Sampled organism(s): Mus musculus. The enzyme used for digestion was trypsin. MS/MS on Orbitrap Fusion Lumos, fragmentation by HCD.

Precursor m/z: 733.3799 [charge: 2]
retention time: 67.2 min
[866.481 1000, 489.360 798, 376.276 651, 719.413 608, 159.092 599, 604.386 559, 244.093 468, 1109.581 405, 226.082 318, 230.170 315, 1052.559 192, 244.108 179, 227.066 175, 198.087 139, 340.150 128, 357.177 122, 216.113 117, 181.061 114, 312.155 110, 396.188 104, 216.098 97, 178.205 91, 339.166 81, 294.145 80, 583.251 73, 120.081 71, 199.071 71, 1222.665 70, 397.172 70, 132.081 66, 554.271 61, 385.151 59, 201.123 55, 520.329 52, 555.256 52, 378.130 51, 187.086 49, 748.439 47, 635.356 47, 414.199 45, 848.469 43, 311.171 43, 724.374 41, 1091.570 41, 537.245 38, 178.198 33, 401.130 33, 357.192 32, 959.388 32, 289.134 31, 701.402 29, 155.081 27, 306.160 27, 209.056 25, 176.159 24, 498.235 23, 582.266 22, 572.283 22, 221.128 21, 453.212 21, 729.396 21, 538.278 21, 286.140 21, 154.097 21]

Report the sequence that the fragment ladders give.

For the precursor at m/z 733.3799 in charge state 2+, the neutral mass is 1464.745 Da.

Reading the y ions from the C-terminus, with water plus a proton (19.018) as the start:
y1 376.276: +357.258 = K(+229.16)
y2 489.360: +113.084 = L/I
y3 604.386: +115.026 = D
y4 719.413: +115.027 = D
y5 866.481: +147.068 = F
y6 1052.559: +186.078 = W
y7 1109.581: +57.022 = G
y8 1222.665: +113.084 = L/I
Interval from the last y ion to the full peptide (MH+): 243.09 = a mass that would fit D + Q, or E + N, or G + W

b ladder as read from the N-terminus, with a proton (1.007) as the base:
b2 244.093: +243.086 = a mass that would fit D + Q, or E + N, or G + W
b3 357.177: +113.084 = L/I
b4 414.199: +57.022 = G

Combined: <gap 243.086>LGWFDDLK[TMT6plex]. These steps give only the mass of each gap. Read L as L or I.

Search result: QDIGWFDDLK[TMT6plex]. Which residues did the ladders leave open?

The gap of 243.086 is QD, calculated 243.086.
Whole peptide: calculated 1464.745 Da, measured 1464.745.

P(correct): 0.99
What each peak is:
| m/z | ion |
|---|---|
| 866.481 | y5+ |
| 489.360 | y2+ |
| 376.276 | y1+ |
| 719.413 | y4+ |
| 159.092 | Imm-W |
| 604.386 | y3+ |
| 244.093 | b2+ |
| 1109.581 | y7+ |
| 226.082 | b2-H2O+ |
| 230.170 | intact tag |
| 1052.559 | y6+ |
| 244.108 | internal GW |
| 227.066 | b2-NH3+ |
| 340.150 | b3-NH3+ |
| 357.177 | b3+ |
| 216.113 | internal GW-CO |
| 396.188 | b4-H2O+ |
| 216.098 | a2+ |
| 339.166 | b3-H2O+ |
| 583.251 | b5-NH3+ |
| 120.081 | Imm-F |
| 1222.665 | y8+ |
| 397.172 | b4-NH3+ |
| 378.130 | internal FDD |
| 414.199 | b4+ |
| 848.469 | y5-H2O+ |
| 724.374 | parent-H2O++ |
| 1091.570 | y7-H2O+ |
| 357.192 | internal IGW |
| 959.388 | b8-H2O+ |
| 701.402 | y4-H2O+ |
| 582.266 | b5-H2O+ |
| 286.140 | internal DIG |